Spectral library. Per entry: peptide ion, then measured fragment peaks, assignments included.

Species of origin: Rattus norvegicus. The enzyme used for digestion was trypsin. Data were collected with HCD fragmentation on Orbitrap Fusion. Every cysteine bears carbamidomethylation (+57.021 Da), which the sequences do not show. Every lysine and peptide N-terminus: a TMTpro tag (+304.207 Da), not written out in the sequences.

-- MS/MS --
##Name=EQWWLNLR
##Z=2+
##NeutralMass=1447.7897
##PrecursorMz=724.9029
pk 120.0807 0.088
pk 158.0922 0.071 [y1-NH3]
pk 159.0915 0.306 [imm(W)]
pk 173.4977 0.237
pk 173.5025 0.120
pk 175.1189 0.416 [y1]
pk 187.0866 0.044
pk 200.1392 0.059
pk 228.1340 0.064
pk 230.1700 0.147
pk 271.1763 0.067 [y2-NH3]
pk 287.1501 0.035
pk 288.2029 0.101 [y2]
pk 305.2142 0.141 [tag ion]
pk 315.1446 0.057
pk 323.2248 0.066
pk 348.2564 0.064
pk 368.1920 0.040
pk 373.1653 0.036
pk 385.2192 0.104 [y3-NH3]
pk 388.2880 0.046
pk 402.2458 0.078 [y3]
pk 406.2618 0.057 [a1]
pk 418.2985 0.081
pk 433.2736 0.049
pk 434.2567 0.201 [b1]
pk 451.3194 0.179
pk 484.1974 0.048
pk 486.2494 0.039 [internal WWL]
pk 501.2244 0.041 [internal QWW]
pk 515.3297 0.064 [y4]
pk 517.3662 0.102
pk 519.3460 0.039
pk 562.3149 0.243 [b2]
pk 630.4493 0.036
pk 692.9294 0.037
pk 701.4088 0.108 [y5]
pk 715.8981 0.041 [precursor-H2O^2]
pk 716.3893 0.047 [precursor-NH3^2]
pk 720.3984 0.072 [a3]
pk 748.3942 0.287 [b3]
pk 813.4449 0.035
pk 887.4881 0.094 [y6]
pk 906.4775 0.051 [a4]
pk 934.4722 0.147 [b4]
pk 956.4772 0.047
pk 1015.5469 0.248 [y7]
pk 1047.5549 0.043 [b5]
pk 1144.5914 0.036
pk 1161.5981 0.049 [b6]
pk 1201.6082 0.045
pk 1219.6315 0.101
pk 1270.6388 0.060
pk 1272.6355 0.049
pk 1274.6481 0.045
pk 1275.6521 0.108
pk 1276.6539 0.184
pk 1287.6597 0.176
pk 1288.6599 0.318
pk 1291.6693 0.204
pk 1292.6740 0.357
pk 1293.6764 0.853
pk 1294.6774 1.000
pk 1321.6711 0.071
Reliability: near certain

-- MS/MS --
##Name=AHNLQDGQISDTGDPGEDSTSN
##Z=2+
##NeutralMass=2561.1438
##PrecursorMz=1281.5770
pk 155.0815 0.143 [internal PG]
pk 173.4997 0.247
pk 189.0870 0.045 [internal ST]
pk 203.0661 0.074 [y2-NH3]
pk 207.0763 0.045
pk 220.0929 0.114 [y2]
pk 230.1704 0.053
pk 256.1291 0.085
pk 284.1242 0.415 [internal PGE]
pk 286.1035 0.069
pk 301.1145 0.051 [internal QDG]
pk 302.0982 0.050 [internal GED]
pk 305.2147 0.060 [tag ion]
pk 314.1804 0.070
pk 348.2565 0.093 [a1]
pk 353.1457 0.062
pk 370.7220 0.054
pk 376.2516 0.398 [b1]
pk 381.1407 0.097
pk 399.1511 1.000 [internal DPGE]
pk 434.7517 0.070
pk 458.1516 0.049
pk 458.1883 0.051
pk 468.1726 0.183
pk 485.3156 0.107 [a2]
pk 486.1831 0.226 [internal PGEDS]
pk 492.2650 0.071
pk 513.3104 0.342 [b2]
pk 514.1780 0.044
pk 520.7751 0.053
pk 529.2893 0.136
pk 551.2095 0.091
pk 569.2202 0.119
pk 570.8077 0.077
pk 576.2929 0.059
pk 584.8053 0.231
pk 587.2308 0.066 [internal PGEDST]
pk 599.3586 0.065 [a3]
pk 627.3534 0.465 [b3]
pk 638.2411 0.088
pk 641.3475 0.045
pk 641.8475 0.055
pk 656.2517 0.060
pk 712.4430 0.109 [a4]
pk 740.4376 0.270 [b4]
pk 759.2787 0.071
pk 770.2944 0.058
pk 771.2761 0.045
pk 788.3061 0.132 [y8-H2O]
pk 789.2896 0.169 [y8-NH3]
pk 806.3159 0.567 [y8]
pk 868.4958 0.234 [b5]
pk 879.4266 0.088
pk 983.5226 0.354 [b6]
pk 1040.5439 0.060 [b7]
pk 1057.5715 0.058
pk 1058.5743 0.063
pk 1063.0625 0.058
pk 1140.6047 0.075 [a8]
pk 1168.6019 0.249 [b8]
pk 1254.6949 0.047
pk 1483.7421 0.045 [b11]
pk 1484.7472 0.061 [b11 M+1]
pk 1757.8398 0.049
Reliability: near certain

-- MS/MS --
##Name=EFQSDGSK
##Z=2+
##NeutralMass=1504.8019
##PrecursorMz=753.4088
pk 120.0807 0.024 [imm(F)]
pk 173.1497 0.026
pk 173.4970 0.066
pk 173.5017 0.107
pk 175.1189 0.045
pk 179.1697 0.032
pk 230.1702 0.220
pk 232.1768 0.074
pk 233.1803 0.097
pk 305.2144 0.217 [tag ion]
pk 323.2249 0.056
pk 376.2878 0.051
pk 388.2878 0.065
pk 404.2829 0.080
pk 406.2621 0.123 [a1]
pk 409.2304 0.032
pk 434.2569 0.261 [b1]
pk 451.3198 0.163 [y1]
pk 469.3307 0.031
pk 505.3308 0.044
pk 523.3403 0.022
pk 533.3253 0.075
pk 538.3516 0.050 [y2]
pk 553.3306 0.034 [a2]
pk 581.3251 0.116 [b2]
pk 595.3733 0.268 [y3]
pk 604.3969 0.026
pk 673.8829 0.067
pk 681.3881 0.032 [a3]
pk 696.9480 0.068
pk 704.9597 0.283
pk 705.4614 1.000
pk 709.3836 0.096 [b3]
pk 710.3981 0.065 [y4]
pk 717.4322 0.026
pk 718.4348 0.041
pk 743.9306 0.042
pk 744.4308 0.140
pk 768.4210 0.024 [a4]
pk 790.4268 0.024
pk 796.4153 0.038 [b4]
pk 797.4315 0.112 [y5]
pk 883.4679 0.030
pk 908.4650 0.031 [y6-NH3]
pk 911.4426 0.195 [b5]
pk 925.4888 0.030 [y6]
pk 968.4647 0.028 [b6]
pk 1072.5608 0.049 [y7]
pk 1201.5981 0.024
pk 1248.7765 0.090
pk 1249.7783 0.153
pk 1252.7894 0.076
pk 1253.7932 0.126
pk 1254.7950 0.127
pk 1276.6460 0.031
pk 1327.7225 0.023
pk 1332.7388 0.027
pk 1344.6710 0.051
pk 1345.6720 0.131
pk 1348.6809 0.063
pk 1348.7573 0.025
pk 1349.6857 0.103
pk 1350.7604 0.033
pk 1351.6908 0.096
Reliability: near certain

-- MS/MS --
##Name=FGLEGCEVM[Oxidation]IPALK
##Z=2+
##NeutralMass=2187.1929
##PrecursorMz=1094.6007
pk 120.0808 0.041 [imm(F)]
pk 136.0756 0.032
pk 138.0549 0.031
pk 169.0972 0.041 [internal PA]
pk 173.5001 0.138
pk 175.1188 0.036
pk 195.1129 0.031
pk 195.1249 0.029
pk 230.1701 0.221
pk 232.1768 0.042
pk 233.1802 0.168
pk 248.1937 0.038
pk 305.2143 0.253 [tag ion]
pk 331.1937 0.061
pk 347.1030 0.032 [internal EGC]
pk 348.2561 0.038
pk 363.2026 0.042
pk 376.2520 0.033
pk 388.2878 0.077
pk 390.3033 0.044
pk 392.2462 0.060
pk 418.2987 0.064
pk 420.2412 0.051
pk 421.2278 0.034
pk 424.2880 0.140 [a1]
pk 436.2544 0.035
pk 439.2408 0.031
pk 451.3198 0.620 [y1]
pk 452.2827 0.281 [b1]
pk 477.7697 0.048
pk 508.3414 0.035
pk 509.3044 0.171 [b2]
pk 522.3568 0.036
pk 548.3724 0.048
pk 564.4041 0.255 [y2]
pk 594.3931 0.087 [a3]
pk 622.3879 0.196 [b3]
pk 632.4293 0.044
pk 635.3282 0.050
pk 635.4410 0.051 [y3]
pk 635.8304 0.056
pk 690.4105 0.038
pk 691.8705 0.074
pk 723.4349 0.040 [a4]
pk 732.4939 1.000 [y4]
pk 749.4831 0.030
pk 751.4305 0.201 [b4]
pk 802.4803 0.046
pk 808.4529 0.101 [b5]
pk 845.5773 0.086 [y5]
pk 858.0149 0.045
pk 866.4801 0.045
pk 928.6147 0.079 [y6-CH4SO]
pk 968.4832 0.083 [b6]
pk 979.5621 0.044
pk 1062.6046 0.133 [precursor-CH4SO^2]
pk 1069.5337 0.046 [a7]
pk 1097.5254 0.221 [b7]
pk 1168.6002 0.107 [a8]
pk 1196.5941 0.208 [b8]
pk 1279.6311 0.230 [b9-CH4SO]
pk 1343.6290 0.091 [b9]
pk 1392.7161 0.102 [b10-CH4SO]
pk 1456.7147 0.032 [b10]
Reliability: near certain